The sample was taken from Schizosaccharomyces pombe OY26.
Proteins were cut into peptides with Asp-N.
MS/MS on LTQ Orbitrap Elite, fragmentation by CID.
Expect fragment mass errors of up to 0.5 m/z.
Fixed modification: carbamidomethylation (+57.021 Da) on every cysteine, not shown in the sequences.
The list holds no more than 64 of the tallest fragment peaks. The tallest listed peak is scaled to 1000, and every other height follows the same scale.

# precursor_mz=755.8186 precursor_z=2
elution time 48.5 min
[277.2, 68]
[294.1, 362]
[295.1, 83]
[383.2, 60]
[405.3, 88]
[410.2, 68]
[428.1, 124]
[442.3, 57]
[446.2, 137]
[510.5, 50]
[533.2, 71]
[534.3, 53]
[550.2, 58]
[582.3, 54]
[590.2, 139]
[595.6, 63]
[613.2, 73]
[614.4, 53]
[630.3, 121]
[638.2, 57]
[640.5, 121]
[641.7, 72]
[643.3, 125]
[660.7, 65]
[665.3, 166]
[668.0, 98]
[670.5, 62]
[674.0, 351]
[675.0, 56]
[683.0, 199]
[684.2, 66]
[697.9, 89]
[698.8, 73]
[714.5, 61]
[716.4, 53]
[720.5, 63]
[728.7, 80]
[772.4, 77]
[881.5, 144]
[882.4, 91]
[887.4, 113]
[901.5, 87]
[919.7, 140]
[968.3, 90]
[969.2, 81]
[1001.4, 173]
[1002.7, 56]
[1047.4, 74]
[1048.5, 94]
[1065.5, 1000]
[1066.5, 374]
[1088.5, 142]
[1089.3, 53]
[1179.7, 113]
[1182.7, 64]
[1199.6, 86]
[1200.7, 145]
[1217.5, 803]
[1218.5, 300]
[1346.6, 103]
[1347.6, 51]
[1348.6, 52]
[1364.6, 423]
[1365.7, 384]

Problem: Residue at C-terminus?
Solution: It is glutamine (Q).

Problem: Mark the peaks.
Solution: 294.1 y2 | 510.5 y4 | 881.5 y7 | 968.3 y8 | 1065.5 y9 | 533.2 y9++ | 1179.7 y10 | 590.2 y10++ | 446.2 b4 | 630.3 b6 | 887.4 b8 | 1001.4 b9 | 1088.5 b10 | 1217.5 b11 | 1364.6 b12 | 683.0 b12++ | 277.2 y2-NH3 | 405.3 y3-H2O | 1047.4 y9-H2O | 1048.5 y9-NH3 | 428.1 b4-H2O | 613.2 b6-NH3 | 1199.6 b11-H2O | 1346.6 b12-H2O | 882.4 y7 M+1 | 1066.5 y9 M+1 | 1089.3 b10 M+1 | 1218.5 b11 M+1 | 1365.7 b12 M+1

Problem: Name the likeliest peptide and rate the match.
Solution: DDTNPSKENSEFQ (confident)